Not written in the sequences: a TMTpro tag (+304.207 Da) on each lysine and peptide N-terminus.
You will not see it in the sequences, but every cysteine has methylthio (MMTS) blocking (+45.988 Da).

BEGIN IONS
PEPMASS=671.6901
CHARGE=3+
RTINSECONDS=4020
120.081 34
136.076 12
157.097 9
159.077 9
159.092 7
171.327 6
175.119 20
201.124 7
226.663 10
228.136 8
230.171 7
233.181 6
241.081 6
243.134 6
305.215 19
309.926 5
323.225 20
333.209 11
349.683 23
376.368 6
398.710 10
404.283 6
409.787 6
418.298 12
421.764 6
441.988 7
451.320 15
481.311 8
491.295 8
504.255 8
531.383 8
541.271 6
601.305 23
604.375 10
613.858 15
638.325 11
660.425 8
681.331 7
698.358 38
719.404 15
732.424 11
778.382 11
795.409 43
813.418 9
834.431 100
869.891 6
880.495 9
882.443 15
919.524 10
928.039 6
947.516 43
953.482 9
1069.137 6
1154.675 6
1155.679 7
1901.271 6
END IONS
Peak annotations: 175.12: y1 +R, 504.26: y6, 601.31: y7 +P, 698.36: y8 +P, 349.68: y8(2+), 795.41: y9 +P, 882.44: y10 +S, 953.48: y11 +A, 491.30: b1 +W, 604.38: b2 +L, 719.40: b3 +D, 834.43: b4 +D, 947.52: b5 +L, 681.33: y8-NH3, 778.38: y9-NH3, 919.52: a5, 159.08: int AS, 159.09: immonium W, 305.22: tag ion
Interpretation: WLDDLLASPPPSGGGAR
Certainty: firm
Alternatives: none in contention
Precursor mass error: -8.3 ppm
Intensity explained: 55%
Taxon: Homo sapiens
Observed mass: 2012.048 Da
Order not fixed by the main ion series: S12-A16

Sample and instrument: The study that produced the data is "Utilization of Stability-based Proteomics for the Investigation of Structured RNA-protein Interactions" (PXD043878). Source organism: Homo sapiens. Recorded for this sample: strain: LNCaP; material: nuclear lysate. Cleavage enzyme: trypsin. Acquisition details: instrument Orbitrap Exploris 480, fragmentation HCD.